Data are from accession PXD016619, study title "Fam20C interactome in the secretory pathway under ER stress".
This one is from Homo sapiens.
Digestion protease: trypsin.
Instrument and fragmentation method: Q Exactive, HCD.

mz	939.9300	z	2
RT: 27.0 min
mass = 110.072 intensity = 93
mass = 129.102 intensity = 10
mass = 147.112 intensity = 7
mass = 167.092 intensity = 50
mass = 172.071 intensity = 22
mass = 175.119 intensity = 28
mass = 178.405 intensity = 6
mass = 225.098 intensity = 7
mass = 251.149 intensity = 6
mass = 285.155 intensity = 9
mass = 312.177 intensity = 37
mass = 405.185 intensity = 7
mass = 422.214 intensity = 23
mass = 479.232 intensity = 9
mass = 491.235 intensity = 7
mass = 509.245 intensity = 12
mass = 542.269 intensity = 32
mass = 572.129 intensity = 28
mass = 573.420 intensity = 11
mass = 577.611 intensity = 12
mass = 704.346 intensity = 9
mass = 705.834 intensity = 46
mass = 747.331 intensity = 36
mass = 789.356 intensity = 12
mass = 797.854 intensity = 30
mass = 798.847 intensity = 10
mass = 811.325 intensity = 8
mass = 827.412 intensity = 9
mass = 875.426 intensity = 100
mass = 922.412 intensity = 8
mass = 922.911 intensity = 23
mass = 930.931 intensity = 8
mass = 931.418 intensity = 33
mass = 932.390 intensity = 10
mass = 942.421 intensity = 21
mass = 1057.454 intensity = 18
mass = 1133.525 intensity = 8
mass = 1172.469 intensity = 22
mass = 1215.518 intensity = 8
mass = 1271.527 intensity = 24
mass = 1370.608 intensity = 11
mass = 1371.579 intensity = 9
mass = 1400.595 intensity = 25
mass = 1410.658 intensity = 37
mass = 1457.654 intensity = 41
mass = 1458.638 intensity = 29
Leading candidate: NGLHSVVDDDLD(cam)TEHR (60%) or NGLHSVVDDD(cam)LDTEHR (10%)
Measured neutral mass: 1877.845 Da
Fragment annotation (best match): 110.072 [Imm-H], 172.071 [b2], 175.119 [y1], 225.098 [internal HS], 251.149 [internal LH], 285.155 [b3], 312.177 [y2], 405.185 [b4-NH3], 422.214 [b4], 491.235 [b5-H2O], 509.245 [b5], 542.269 [y4], 789.356 [y13-NH3^2+], 797.854 [y13^2+], 930.931 [p-H2O^2+], 931.418 [p-NH3^2+], 942.421 [y7], 1057.454 [y8], 1172.469 [y9], 1271.527 [y10], 1370.608 [y11], 1457.654 [y12]